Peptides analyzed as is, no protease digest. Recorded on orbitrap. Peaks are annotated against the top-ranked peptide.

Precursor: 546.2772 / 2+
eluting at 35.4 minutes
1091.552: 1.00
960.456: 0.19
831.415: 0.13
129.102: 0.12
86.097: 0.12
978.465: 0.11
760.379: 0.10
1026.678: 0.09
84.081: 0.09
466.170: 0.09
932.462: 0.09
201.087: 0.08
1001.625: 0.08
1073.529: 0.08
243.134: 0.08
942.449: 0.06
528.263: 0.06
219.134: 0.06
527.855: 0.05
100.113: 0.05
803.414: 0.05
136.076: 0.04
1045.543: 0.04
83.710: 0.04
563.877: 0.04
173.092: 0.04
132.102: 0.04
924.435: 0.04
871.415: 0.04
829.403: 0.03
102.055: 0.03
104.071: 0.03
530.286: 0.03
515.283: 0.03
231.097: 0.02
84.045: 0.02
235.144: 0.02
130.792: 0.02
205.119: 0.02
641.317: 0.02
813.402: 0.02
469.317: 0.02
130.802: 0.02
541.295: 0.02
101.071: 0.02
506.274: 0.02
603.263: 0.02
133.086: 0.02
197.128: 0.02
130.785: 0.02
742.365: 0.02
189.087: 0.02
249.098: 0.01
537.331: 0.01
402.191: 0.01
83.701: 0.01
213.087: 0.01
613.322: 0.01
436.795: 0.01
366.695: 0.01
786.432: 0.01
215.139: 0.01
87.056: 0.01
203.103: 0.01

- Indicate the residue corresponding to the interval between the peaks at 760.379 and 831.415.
  It works out to 71.036, which fits alanine (A) (residue mass 71.037).

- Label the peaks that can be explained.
  132.102 y1 +L, 402.191 b3 +NRM, 530.286 b4 +K, 760.379 b6 +TE, 831.415 b7 +A, 960.456 b8 +E, 243.134 y2-H2O, 613.322 b5-H2O, 742.365 b6-H2O, 813.402 b7-H2O, 942.449 b8-H2O, 87.056 a1, 803.414 a7, 932.462 a8, 1091.552 parent, 84.045 imm(E-H2O), 84.081 imm(K-NH3), 86.097 imm(L/I), 102.055 imm(E)

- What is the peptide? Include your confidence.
  - NRMKTEAEL (prob. 0.98)

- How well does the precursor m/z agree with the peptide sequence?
  With a calculated m/z of 546.2793, the error comes to -3.9 ppm.

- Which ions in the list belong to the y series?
  y1.